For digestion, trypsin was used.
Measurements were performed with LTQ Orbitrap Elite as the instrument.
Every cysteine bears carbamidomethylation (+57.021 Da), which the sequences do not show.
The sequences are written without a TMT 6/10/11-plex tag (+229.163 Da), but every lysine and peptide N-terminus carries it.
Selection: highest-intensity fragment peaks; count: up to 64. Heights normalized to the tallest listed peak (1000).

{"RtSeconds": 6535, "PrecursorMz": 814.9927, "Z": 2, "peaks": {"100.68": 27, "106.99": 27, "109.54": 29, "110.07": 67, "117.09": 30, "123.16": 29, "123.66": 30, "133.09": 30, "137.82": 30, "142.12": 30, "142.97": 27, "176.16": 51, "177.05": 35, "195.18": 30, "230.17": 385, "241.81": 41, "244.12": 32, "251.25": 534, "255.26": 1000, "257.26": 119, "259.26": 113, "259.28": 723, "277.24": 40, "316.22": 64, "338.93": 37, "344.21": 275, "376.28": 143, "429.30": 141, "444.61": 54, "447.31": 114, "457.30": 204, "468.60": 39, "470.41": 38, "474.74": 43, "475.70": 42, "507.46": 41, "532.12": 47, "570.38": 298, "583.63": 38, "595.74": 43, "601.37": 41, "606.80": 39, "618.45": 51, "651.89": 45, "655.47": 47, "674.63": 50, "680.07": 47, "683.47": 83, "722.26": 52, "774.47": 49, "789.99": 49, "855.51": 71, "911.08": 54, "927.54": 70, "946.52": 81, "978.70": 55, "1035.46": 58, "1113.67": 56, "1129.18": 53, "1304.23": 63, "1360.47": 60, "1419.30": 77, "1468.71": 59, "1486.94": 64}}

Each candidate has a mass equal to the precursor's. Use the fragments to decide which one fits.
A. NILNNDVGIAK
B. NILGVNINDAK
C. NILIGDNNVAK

C, sequence NILIGDNNVAK. A count of matched b and y ions gives 5 for A, 5 for B and 9 for C.

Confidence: 0.99
Ions assigned:
- y1, 376.28
- y2, 447.31
- y5, 774.47
- y7, 946.52
- b1, 344.21
- b2, 457.30
- b3, 570.38
- b4, 683.47
- b6, 855.51
- a1, 316.22
- a2, 429.30
- a4, 655.47
- whole tag, 230.17